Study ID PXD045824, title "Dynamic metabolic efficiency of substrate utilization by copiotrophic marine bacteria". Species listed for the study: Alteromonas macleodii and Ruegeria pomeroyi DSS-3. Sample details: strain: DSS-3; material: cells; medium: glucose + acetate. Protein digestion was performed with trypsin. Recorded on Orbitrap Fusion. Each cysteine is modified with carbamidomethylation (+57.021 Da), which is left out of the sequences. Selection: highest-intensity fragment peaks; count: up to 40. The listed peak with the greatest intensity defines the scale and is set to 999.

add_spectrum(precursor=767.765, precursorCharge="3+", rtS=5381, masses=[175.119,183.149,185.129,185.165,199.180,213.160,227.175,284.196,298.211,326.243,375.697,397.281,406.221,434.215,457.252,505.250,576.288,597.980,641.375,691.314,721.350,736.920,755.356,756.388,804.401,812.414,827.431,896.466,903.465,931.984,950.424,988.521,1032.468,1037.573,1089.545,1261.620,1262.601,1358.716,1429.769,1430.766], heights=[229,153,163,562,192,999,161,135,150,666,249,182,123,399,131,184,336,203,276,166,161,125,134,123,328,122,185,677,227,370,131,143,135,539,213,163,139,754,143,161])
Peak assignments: 175.119 is y1, 185.129 is internal IA, 185.165 is a2, 199.180 is internal LI-CO, 213.160 is b2, 227.175 is internal LI, 298.211 is internal LIA, 326.243 is b3, 397.281 is internal VLIA, 434.215 is internal PAGHA, 457.252 is y5, 641.375 is y7, 812.414 is y17^2+, 827.431 is y9, 896.466 is y19^2+, 931.984 is y20^2+, 988.521 is y21^2+, 1037.573 is y11, 1358.716 is y14
Top candidate: LVLIAPAGHAPSHPLADLAAGPGR
Confidence: 99%
Modified residues: none | Elemental formula: C104H169N31O28 | Calculated monoisotopic mass: 2300.2753 Da | Protein: Molybdate ABC transporter, periplasmic molybdate-binding protein (modA, Q5LVK2) | Residues: 110-133 | Neutral mass: 2300.273 Da | Residues the ladder does not order: L1-V2, P6-A7, G8-A10, P11-H13, P14-L15, A16-D17, L18-A19, A20-G23